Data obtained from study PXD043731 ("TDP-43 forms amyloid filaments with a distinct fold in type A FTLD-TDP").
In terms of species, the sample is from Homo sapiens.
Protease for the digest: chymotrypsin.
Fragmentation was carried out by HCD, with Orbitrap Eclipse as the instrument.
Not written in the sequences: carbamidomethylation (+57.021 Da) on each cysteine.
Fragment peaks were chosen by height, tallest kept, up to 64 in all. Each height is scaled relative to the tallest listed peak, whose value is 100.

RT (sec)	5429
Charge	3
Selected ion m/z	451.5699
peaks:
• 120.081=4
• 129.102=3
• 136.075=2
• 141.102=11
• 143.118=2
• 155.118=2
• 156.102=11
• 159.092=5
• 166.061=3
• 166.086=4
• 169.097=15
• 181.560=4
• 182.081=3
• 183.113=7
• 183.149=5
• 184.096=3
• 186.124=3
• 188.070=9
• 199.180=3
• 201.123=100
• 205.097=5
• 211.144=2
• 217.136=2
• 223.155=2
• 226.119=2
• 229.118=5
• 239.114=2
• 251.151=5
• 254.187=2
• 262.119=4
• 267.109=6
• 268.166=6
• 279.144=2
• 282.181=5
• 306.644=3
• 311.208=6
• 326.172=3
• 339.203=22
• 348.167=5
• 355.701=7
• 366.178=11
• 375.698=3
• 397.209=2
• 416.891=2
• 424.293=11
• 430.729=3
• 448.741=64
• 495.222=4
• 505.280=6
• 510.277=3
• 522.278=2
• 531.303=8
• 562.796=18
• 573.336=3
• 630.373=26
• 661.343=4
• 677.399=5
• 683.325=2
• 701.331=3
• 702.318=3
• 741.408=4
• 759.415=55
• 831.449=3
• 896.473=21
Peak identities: y1 +W (205.10) | y2 +G (262.12) | y4 +RI (531.30) | y5 +V (630.37) | y6 +E (759.42) | y7 +H (896.47) | y7++ (448.74) | y8++ +I (505.28) | y9++ +D (562.80) | b2 +DI (229.12) | y6-H2O (741.41) | a2 (201.12) | internal IH-CO (223.16) | internal HE-CO (239.11) | internal IH (251.15) | internal HE (267.11) | internal DIH (366.18) | internal DIHE (495.22) | internal HEVR (522.28) | imm(W) (159.09)
Plausible peptides:
1. DIDIHEVRIGW (confidence 99%)
Calculated monoisotopic mass: 1351.6884 Da | Precursor error: -0.4 ppm | Matched intensity: 63% | Cleavages seen: 8 of 10 | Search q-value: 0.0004